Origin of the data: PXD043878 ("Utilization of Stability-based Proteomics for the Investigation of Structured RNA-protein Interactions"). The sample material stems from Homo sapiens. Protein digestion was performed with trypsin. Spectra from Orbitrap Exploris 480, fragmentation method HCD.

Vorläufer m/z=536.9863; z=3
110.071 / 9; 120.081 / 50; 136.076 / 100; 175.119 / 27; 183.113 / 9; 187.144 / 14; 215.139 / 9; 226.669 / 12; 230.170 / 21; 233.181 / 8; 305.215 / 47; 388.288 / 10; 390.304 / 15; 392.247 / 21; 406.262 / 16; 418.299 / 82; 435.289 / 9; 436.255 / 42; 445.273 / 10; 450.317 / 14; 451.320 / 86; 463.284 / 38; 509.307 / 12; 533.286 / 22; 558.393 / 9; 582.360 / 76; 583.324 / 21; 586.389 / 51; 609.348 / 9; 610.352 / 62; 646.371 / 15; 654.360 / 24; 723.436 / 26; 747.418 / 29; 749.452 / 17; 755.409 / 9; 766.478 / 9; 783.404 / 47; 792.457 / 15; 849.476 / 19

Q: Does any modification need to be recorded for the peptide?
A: Yes. To be listed: a TMTpro tag on the N-terminus.

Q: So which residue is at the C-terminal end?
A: It is arginine (R).

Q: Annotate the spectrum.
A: 175.119: y1; 533.286: y4; 646.371: y5; 747.418: y6; 418.299: b1; 586.389: b3; 749.452: b4; 390.304: a1; 558.393: a3; 136.076: imm Y; 305.215: tag ion

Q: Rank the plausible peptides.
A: [+304.2071]-LPAYLTIQMVR
Est. probability: 99%

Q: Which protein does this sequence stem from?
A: Ubiquitin carboxyl-terminal hydrolase 14 (USP14, P54578), residues 320 to 330.

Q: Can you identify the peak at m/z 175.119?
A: The identity of the m/z 175.119 peak is y1: the last residue (R), charge 1+.